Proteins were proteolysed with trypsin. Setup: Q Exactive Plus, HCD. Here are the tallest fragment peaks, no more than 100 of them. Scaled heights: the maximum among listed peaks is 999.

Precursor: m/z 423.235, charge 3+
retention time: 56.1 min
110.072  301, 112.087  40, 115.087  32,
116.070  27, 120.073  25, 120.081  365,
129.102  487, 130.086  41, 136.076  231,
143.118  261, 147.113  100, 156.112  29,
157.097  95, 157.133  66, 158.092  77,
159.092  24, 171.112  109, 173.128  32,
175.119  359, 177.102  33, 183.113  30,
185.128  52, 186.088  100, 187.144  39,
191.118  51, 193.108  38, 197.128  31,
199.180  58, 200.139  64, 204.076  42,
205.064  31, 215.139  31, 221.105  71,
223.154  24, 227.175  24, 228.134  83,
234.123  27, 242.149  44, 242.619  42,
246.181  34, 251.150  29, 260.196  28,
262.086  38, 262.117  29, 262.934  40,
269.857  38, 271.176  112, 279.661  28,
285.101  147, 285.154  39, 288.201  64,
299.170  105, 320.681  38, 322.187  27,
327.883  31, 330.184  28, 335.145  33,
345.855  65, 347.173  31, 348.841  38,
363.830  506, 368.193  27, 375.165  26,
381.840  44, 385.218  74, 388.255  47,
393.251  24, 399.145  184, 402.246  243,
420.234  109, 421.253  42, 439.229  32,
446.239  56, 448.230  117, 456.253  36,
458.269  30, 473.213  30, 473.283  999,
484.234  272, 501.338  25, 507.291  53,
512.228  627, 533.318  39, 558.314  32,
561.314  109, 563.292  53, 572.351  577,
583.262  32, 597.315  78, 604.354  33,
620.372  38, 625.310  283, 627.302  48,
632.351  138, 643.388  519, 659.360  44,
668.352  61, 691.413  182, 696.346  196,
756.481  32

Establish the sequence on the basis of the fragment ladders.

The neutral mass of the precursor (m/z 423.235, 3+) is 1266.683 Da.

Series: y; read from: C-terminus; start: water plus a proton (19.018):
y1 175.119: +156.101 = R
y2 288.201: +113.082 = L/I
y3 402.246: +114.045 = N
y4 473.283: +71.037 = A
y5 572.351: +99.068 = V
y6 643.388: +71.037 = A
From: last y ion; to: whole peptide (MH+); difference: 624.30 = residues not identified by this step

From the N-terminus, the b series, with one proton (1.007) as its origin:
b2 285.101: +284.094 = a gap, perhaps H + M(+15.99)
b(n) 399.145: +114.044 = a mass that would fit N, or G + G
b(n) 512.228: +113.083 = L/I
b(n) 625.310: +113.082 = L/I
b(n) 696.346: +71.036 = A

Result: (284.094 Da)(114.044 Da)LLAVANLR, incomplete where a mass is shown. I and L are not distinguished.

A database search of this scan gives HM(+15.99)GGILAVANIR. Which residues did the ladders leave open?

284.094 = HM(+15.99) (calculated 284.094)
114.044 = GG (calculated 114.043)
The whole peptide comes to 1266.687 Da, against 1266.683 measured.

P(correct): 99%
Identified fragments:
| m/z | ion |
|---|---|
| 175.119 | y1 |
| 288.201 | y2 |
| 402.246 | y3 |
| 473.283 | y4 |
| 572.351 | y5 |
| 643.388 | y6 |
| 285.101 | b2 |
| 399.145 | b4 |
| 512.228 | b5 |
| 625.310 | b6 |
| 696.346 | b7 |
| 158.092 | y1-NH3 |
| 271.176 | y2-NH3 |
| 385.218 | y3-NH3 |
| 456.253 | y4-NH3 |
| 221.105 | b2-CH4SO |
| 335.145 | b4-CH4SO |
| 448.230 | b5-CH4SO |
| 561.314 | b6-CH4SO |
| 632.351 | b7-CH4SO |
| 484.234 | a5 |
| 597.315 | a6 |
| 668.352 | a7 |
| 143.118 | internal GI-CO |
| 157.133 | internal LA-CO |
| 171.112 | internal GI |
| 185.128 | internal LA |
| 186.088 | internal AN |
| 199.180 | internal IL-CO |
| 200.139 | internal NI-CO |
| 205.064 | internal M(+15.99)G |
| 227.175 | internal IL |
| 228.134 | internal NI |
| 242.149 | internal AVA |
| 262.086 | internal M(+15.99)GG |
| 285.154 | internal VAN |
| 299.170 | internal ANI |
| 110.072 | immonium H |
| 112.087 | immonium R-NH3 |